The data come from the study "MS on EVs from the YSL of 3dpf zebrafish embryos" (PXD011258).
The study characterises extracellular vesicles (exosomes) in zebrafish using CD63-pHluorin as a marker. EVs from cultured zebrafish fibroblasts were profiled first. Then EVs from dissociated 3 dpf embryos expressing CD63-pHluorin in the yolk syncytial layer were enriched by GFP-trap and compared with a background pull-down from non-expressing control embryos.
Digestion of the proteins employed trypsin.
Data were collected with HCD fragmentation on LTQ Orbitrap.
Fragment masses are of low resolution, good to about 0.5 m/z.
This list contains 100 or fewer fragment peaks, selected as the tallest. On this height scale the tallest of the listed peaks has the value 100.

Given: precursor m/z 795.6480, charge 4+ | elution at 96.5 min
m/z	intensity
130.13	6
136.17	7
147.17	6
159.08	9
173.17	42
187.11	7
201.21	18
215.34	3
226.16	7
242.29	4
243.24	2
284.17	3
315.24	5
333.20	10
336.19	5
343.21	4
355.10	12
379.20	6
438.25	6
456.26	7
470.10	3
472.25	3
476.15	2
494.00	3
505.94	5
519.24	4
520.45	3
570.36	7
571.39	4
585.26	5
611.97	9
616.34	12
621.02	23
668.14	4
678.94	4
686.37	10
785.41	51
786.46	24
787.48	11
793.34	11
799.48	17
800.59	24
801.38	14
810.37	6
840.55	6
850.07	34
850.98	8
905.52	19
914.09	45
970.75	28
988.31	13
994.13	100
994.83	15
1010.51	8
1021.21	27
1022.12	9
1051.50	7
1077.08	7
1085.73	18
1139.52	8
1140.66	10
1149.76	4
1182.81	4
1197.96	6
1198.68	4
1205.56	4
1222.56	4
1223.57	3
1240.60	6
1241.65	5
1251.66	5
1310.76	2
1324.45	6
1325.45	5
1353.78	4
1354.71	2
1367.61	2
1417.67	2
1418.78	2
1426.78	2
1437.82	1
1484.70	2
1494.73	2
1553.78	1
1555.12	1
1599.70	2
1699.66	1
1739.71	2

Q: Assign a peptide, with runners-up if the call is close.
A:
  TVVDRDVPQETLQVDEDERPELPWWK (prob. 0.99)

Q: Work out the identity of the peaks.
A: 130.13 y1-NH3; 147.17 y1; 159.08 immonium W; 173.17 a2; 201.21 b2; 315.24 y2-H2O; 333.20 y2; 505.94 b9++; 519.24 y3; 570.36 b10++; 611.97 b11-H2O++ or y9-H2O++; 616.34 y4; 621.02 b11++ or y9++; 686.37 b6; 785.41 b7; 786.46 b7 13C; 799.48 y19+++; 800.59 y12++; 850.07 y13++; 914.09 y14++; 970.75 y15++ or b17++; 994.13 y24+++; 1010.51 b9; 1021.21 y16++; 1085.73 y17++; 1139.52 b10; 1140.66 y18-H2O++; 1149.76 y18++; 1353.78 b12; 1354.71 b12 13C; 1484.70 y11; 1599.70 y12

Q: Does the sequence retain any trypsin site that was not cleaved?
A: 1, C-terminal to R5.

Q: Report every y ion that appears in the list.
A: y1, y2, y3, y4, y11, y12, y13, y14, y16, y17, y18, y19 and y24.

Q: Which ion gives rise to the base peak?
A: It is y24+++ at m/z 994.13: the last 24 residues (VDRDVPQETLQVDEDERPELPWWK), charge 3+.

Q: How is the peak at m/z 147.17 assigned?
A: For m/z 147.17, the assignment is y1: the last residue (K), charge 1+.